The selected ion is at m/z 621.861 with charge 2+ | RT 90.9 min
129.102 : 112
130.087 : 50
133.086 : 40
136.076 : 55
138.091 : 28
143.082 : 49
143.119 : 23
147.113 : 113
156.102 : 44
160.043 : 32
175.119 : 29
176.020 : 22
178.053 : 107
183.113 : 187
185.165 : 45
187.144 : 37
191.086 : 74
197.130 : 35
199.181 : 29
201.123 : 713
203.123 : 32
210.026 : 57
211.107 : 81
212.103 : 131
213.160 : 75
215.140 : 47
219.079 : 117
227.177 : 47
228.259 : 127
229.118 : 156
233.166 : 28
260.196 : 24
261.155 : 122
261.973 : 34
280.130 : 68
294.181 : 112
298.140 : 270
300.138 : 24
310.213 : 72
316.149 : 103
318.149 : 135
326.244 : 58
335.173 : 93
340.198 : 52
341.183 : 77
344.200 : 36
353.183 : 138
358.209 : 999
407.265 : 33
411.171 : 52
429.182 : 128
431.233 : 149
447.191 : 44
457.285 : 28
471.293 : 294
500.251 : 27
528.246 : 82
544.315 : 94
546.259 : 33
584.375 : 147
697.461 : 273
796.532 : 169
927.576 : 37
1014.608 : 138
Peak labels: y1 +K = 147.113 | y2 +N = 261.155 | y3 +P = 358.209 | y4 +L = 471.293 | y5 +I = 584.375 | y6 +I = 697.461 | y7 +V = 796.532 | y8 +M = 927.576 | y9 +S = 1014.608 | b2 +EV = 229.118 | b3 +S = 316.149 | b4 +M = 447.191 | b5 +V = 546.259 | y1-H2O = 129.102 | y1-NH3 = 130.087 | y3-H2O = 340.198 | y3-NH3 = 341.183 | b2-H2O = 211.107 | b3-H2O = 298.140 | b4-H2O = 429.182 | b5-H2O = 528.246 | a2 = 201.123 | int VI-CO = 185.165 | int SM-CO = 191.086 | int II-CO = 199.181 | int PN = 212.103 | int VI = 213.160 | int SM = 219.079 | int II = 227.177 | int VSM-H2O = 300.138 | int VSM = 318.149 | int VII = 326.244 | int MVI = 344.200 | int SMVI = 431.233 | int MVII = 457.285
Rank 1: EVSMVIILPNK (99%)
Formula: C56H99N13O16S | Calculated monoisotopic mass: 1241.7053 Da | Intensity explained: 75% | Cleavages seen: 9 of 10 | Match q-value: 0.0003 | Residues the ladder does not order: E1-V2

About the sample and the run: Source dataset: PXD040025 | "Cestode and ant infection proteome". Biological source: Temnothorax nylanderi. Protease for the digest: trypsin. Measured on Q Exactive HF (HCD).